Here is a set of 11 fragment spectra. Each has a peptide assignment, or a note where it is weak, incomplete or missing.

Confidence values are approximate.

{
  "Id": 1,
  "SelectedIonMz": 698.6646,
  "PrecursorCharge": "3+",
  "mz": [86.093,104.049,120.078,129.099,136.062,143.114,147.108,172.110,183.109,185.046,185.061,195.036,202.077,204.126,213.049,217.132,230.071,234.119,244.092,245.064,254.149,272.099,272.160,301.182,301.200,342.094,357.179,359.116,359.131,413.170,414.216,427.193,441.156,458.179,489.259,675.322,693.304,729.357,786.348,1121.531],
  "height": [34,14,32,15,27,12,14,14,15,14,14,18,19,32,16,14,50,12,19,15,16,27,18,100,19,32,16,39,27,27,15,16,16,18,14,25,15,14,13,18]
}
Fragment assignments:
y3 +PGK	301.18
y7	675.32
b3 +DNE	359.12
b4 +V	458.18
y4-H2O	414.22
y8-NH3	786.35
b2-NH3	213.05
b3-NH3	342.09
b4-NH3	441.16
int GEG	244.09
int LGT-H2O	254.15
int LGT	272.16
F immonium	120.08
Putative peptide: DNEVLGTMIGNFQGEGMPGK
Confidence in the match: 60%
Lower-ranked matches: none in contention
Observed mass: 2092.972 Da

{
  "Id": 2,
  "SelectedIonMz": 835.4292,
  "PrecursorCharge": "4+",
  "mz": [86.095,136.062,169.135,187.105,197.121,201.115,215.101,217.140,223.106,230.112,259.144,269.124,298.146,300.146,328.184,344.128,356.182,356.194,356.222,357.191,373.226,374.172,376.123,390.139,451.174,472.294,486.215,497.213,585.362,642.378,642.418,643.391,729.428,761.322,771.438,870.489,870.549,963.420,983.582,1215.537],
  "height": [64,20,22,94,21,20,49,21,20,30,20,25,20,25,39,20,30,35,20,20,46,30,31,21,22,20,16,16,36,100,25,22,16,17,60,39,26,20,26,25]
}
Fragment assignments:
y3 +PTR	373.23
y4 +V	472.29
y5 +L	585.36
y6 +G	642.38
y7 +E	771.44
y8 +V	870.49
y9 +L	983.58
b2 +DV	215.10
b3 +L	328.18
y2-NH3	259.14
y3-NH3	356.19
a2	187.11
int TQ	230.11
int LME	374.17
L/I immonium	86.10
Putative peptide: DVLMEEIIANYHANTQDAEVVLVEGLVPTR
Confidence in the match: 90%
Lower-ranked matches: none in contention
Chemical formula: C146H236N38O49S
Calculated monoisotopic mass: 3337.6864 Da
Precursor error: +0.4 ppm
Bond coverage: 9 of 29
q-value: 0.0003
Observed mass: 3337.688 Da

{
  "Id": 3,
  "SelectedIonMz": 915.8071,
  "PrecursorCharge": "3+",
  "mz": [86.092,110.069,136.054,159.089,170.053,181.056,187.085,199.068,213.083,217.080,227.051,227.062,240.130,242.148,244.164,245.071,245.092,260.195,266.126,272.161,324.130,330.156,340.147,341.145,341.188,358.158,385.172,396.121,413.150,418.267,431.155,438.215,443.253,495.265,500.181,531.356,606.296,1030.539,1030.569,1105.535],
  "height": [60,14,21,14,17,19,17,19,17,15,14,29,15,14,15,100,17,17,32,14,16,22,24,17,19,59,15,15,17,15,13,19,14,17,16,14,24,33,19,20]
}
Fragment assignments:
y2 +LK	260.20
y4 +AS	418.27
y5 +I	531.36
y10	1030.54
b3 +EDL	358.16
b2-H2O	227.06
b3-H2O	340.15
a2	217.08
int IAS	272.16
int QDP	341.15
int PSAE	385.17
int PAATHQ	606.30
H immonium	110.07
W immonium	159.09
Putative peptide: EDLIWQDPLPAATHQPSAEDIASLK
Confidence in the match: 60%
Lower-ranked matches: none in contention
Observed mass: 2744.399 Da

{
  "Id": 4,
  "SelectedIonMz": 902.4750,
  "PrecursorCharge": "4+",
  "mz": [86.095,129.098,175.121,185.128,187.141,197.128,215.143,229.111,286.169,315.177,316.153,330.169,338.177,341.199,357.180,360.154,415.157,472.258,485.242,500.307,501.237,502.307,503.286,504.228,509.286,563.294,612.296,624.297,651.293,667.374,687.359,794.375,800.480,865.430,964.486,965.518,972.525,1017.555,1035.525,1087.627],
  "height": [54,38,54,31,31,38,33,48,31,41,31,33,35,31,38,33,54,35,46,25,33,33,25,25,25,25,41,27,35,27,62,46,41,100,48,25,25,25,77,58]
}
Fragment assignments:
y1 +R	175.12
y4 +DIV	502.31
y7 +LGQ	800.48
y10 +SVT	1087.63
b3 +IHS	338.18
b7	794.38
b8 +A	865.43
b9 +V	964.49
b10 +A	1035.53
b20-H2O++	972.53
int LTD	330.17
int QDI	357.18
L/I immonium	86.10
Putative peptide: IHSQDNVAVALTDIAAGSVVTIDNDSVTLGQDIVR
Confidence in the match: 60%
Lower-ranked matches: none in contention
Observed mass: 3605.871 Da

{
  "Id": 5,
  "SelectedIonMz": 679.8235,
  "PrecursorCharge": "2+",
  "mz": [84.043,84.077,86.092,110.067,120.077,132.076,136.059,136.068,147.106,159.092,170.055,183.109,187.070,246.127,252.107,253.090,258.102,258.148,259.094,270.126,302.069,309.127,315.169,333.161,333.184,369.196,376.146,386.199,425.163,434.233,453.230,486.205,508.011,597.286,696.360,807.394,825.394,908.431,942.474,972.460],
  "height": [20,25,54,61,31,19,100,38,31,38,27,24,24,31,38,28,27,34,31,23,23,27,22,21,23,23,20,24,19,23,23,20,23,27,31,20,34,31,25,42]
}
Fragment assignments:
y4	434.23
y5 +Y	597.29
y6 +V	696.36
y7 +E	825.39
y2-H2O	258.15
y3-H2O	315.17
y7-H2O	807.39
y8-CH4SO	908.43
b3-H2O	369.20
W immonium	159.09
Putative peptide: ISWM(+15.99)EVYTGEK
Confidence in the match: 90%
Lower-ranked matches: none in contention
Chemical formula: C61H91N13O20S
Calculated monoisotopic mass: 1357.6224 Da
Precursor error: +7.4 ppm
Bond coverage: 4 of 10
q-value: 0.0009
Observed mass: 1357.632 Da

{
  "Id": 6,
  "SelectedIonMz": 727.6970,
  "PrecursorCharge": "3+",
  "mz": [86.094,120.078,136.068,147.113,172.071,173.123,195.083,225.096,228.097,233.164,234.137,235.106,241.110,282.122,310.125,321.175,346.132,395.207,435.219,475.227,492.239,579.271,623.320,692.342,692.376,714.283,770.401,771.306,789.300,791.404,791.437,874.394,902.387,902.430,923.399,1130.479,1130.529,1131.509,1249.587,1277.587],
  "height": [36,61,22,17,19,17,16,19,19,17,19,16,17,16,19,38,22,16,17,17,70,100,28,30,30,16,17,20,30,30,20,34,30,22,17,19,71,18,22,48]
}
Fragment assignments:
y1 +K	147.11
y3 +SS	321.18
y4 +N	435.22
y5 +G	492.24
y6 +S	579.27
y8 +VL	791.44
b9	902.39
b11 +ID	1130.53
b12 +F	1277.59
b7-H2O	714.28
b8-H2O	771.31
a12	1249.59
int GN	172.07
int SH	225.10
int SF	235.11
int SHG	282.12
int SGNS	346.13
L/I immonium	86.09
Putative peptide: DGTSFSHGLIDFIVLSGNSSK
Confidence in the match: 90%
Lower-ranked matches: none in contention
Chemical formula: C96H149N25O33
Calculated monoisotopic mass: 2180.0750 Da
Precursor error: -2.7 ppm
Bond coverage: 9 of 20
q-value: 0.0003
Observed mass: 2180.069 Da

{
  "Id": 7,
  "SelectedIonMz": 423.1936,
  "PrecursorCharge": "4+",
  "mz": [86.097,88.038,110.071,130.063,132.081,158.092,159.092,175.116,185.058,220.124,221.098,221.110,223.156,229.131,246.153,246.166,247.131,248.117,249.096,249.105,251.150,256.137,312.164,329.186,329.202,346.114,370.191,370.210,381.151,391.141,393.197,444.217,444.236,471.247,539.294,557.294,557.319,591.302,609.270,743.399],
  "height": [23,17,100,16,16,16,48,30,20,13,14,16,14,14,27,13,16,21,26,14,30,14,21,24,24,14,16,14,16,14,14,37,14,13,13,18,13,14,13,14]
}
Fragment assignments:
y1 +R	175.12
y2 +A	246.15
y3 +M(+15.99)	393.20
b5	609.27
y1-NH3	158.09
y2-NH3	229.13
y4-CH4SO	444.22
a1	88.04
int DQH	381.15
L/I immonium	86.10
H immonium	110.07
W immonium	159.09
Putative peptide: DDQHLHHWLDM(+15.99)AR
Confidence in the match: 90%
Lower-ranked matches: none in contention
Chemical formula: C72H104N24O22S
Calculated monoisotopic mass: 1688.7478 Da
Precursor error: -1.5 ppm
Bond coverage: 4 of 12
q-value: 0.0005
Observed mass: 1688.745 Da

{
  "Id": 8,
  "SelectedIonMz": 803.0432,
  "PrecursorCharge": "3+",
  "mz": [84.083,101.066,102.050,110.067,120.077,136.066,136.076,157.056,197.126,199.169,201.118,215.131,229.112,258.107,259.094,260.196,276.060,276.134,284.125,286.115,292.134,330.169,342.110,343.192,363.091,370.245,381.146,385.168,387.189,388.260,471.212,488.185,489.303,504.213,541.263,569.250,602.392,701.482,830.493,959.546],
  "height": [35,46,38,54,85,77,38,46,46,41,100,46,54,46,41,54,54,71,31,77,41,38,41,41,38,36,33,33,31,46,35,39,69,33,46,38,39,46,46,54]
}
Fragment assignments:
y2 +LK	260.20
y3 +Q	388.26
y4 +T	489.30
y5 +L	602.39
y7 +EV	830.49
y8 +E	959.55
y3-H2O	370.25
b5-H2O	504.21
Y immonium	136.08
Putative peptide: SSEFAGYC(+57.02)DSGSTVEEVLTQLK
Confidence in the match: 90%
Lower-ranked matches: none in contention
Chemical formula: C102H159N25O40S
Calculated monoisotopic mass: 2406.0897 Da
Precursor error: +7.5 ppm
Bond coverage: 6 of 21
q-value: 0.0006
Observed mass: 2406.108 Da

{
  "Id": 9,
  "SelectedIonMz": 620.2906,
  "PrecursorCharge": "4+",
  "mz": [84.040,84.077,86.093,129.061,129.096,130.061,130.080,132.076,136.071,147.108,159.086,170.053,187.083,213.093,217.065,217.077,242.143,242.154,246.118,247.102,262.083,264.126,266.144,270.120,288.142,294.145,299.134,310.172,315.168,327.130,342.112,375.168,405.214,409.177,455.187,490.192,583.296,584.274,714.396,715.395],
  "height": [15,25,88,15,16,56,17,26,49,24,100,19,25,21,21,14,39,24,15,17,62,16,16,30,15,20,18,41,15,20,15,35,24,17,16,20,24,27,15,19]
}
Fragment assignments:
y2 +YK	310.17
b2 +M(+15.99)N	262.08
b3 +I	375.17
b4 +D	490.19
y4-NH3	584.27
L/I immonium	86.09
Putative peptide: M(+15.99)NIDTDTQWATWDGILQYYK
Confidence in the match: 90%
Lower-ranked matches: none in contention
Chemical formula: C112H160N26O36S
Calculated monoisotopic mass: 2477.1209 Da
Precursor error: +5.0 ppm
Bond coverage: 4 of 19
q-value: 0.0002
Observed mass: 2477.133 Da

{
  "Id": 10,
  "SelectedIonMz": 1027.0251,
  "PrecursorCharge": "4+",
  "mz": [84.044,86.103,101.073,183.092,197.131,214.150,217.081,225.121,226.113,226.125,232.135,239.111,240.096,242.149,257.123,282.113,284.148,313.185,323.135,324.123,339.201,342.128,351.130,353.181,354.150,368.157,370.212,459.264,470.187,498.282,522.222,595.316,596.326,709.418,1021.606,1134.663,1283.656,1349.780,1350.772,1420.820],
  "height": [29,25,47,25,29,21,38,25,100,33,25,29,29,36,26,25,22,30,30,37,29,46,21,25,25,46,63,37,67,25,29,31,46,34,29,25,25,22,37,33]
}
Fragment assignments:
y4	459.26
y5 +H	596.33
y6 +L	709.42
y9 +ALQ	1021.61
y10 +L	1134.66
y12 +SQ	1349.78
y13 +A	1420.82
b5	470.19
b4-H2O	351.13
a1	84.04
int QIQ	370.21
Q immonium	101.07
Putative peptide: (-17.03)-QAADTPQIQQLQQQVEQNPEDAQLASQLALQLHQVGR
Confidence in the match: 60%
Lower-ranked matches: none in contention
Observed mass: 4104.071 Da

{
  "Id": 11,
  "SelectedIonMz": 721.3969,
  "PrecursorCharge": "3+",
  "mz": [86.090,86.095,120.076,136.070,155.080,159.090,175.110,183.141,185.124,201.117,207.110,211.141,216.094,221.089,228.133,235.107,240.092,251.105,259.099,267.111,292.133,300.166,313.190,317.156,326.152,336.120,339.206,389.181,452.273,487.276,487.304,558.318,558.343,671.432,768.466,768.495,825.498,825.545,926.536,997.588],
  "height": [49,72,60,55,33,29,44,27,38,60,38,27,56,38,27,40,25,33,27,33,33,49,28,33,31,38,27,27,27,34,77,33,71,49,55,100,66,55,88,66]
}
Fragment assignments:
y5	487.30
y6 +A	558.34
y7 +L	671.43
y8 +P	768.47
y9 +G	825.50
y10 +T	926.54
y11 +A	997.59
b3 +GAS	216.09
y3-NH3	300.17
int AGLA	313.19
int DYG	336.12
int GPLA	339.21
L/I immonium	86.10
Putative peptide: GASFLADYGVAIATGPLAGLAAR
Confidence in the match: 90%
Lower-ranked matches: none in contention
Chemical formula: C98H156N26O29
Calculated monoisotopic mass: 2161.1532 Da
Precursor error: +7.3 ppm
Bond coverage: 8 of 22
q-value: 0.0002
Observed mass: 2161.169 Da

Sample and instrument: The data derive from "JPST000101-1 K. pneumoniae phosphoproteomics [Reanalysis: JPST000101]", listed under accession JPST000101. Species sampled: Klebsiella pneumoniae. Digested with trypsin. What were the spectra measured on? TripleTOF 5600.